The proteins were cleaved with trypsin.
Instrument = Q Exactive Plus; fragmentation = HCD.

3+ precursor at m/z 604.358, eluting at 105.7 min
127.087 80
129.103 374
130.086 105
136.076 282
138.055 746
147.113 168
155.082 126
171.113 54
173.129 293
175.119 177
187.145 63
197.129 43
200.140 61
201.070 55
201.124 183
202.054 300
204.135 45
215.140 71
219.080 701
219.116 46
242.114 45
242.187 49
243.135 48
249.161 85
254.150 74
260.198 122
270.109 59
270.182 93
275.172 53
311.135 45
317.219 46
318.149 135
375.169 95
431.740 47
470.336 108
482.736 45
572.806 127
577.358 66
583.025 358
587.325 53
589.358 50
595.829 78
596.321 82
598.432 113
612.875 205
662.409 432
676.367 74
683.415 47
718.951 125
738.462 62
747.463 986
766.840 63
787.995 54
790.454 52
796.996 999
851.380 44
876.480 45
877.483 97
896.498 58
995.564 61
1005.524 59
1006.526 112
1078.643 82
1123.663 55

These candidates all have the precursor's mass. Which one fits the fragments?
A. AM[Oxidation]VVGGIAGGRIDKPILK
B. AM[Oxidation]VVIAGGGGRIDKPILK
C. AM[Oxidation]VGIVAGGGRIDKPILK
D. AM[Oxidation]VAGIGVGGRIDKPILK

Answer: C
Matched b and y ion counts: 9 for A, 10 for B, 15 for C and 9 for D.

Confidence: high
Explained peaks:
m/z 129.103: y1-H2O
m/z 130.086: y1-NH3
m/z 147.113: y1
m/z 155.082: b2-CH4SO
m/z 171.113: int(GI)
m/z 187.145: y3²⁺
m/z 201.070: b2-H2O
m/z 219.080: b2
m/z 242.187: y2-H2O
m/z 254.150: b3-CH4SO
m/z 260.198: y2
m/z 270.182: int(VGI)
m/z 318.149: b3
m/z 375.169: b4
m/z 470.336: y4
m/z 577.358: y11²⁺
m/z 583.025: parent-CH4SO³⁺
m/z 587.325: b6
m/z 598.432: y5
m/z 612.875: y12²⁺
m/z 662.409: y13²⁺
m/z 718.951: y14²⁺
m/z 738.462: y15-H2O²⁺
m/z 747.463: y15²⁺
m/z 787.995: y16-H2O²⁺
m/z 796.996: y16²⁺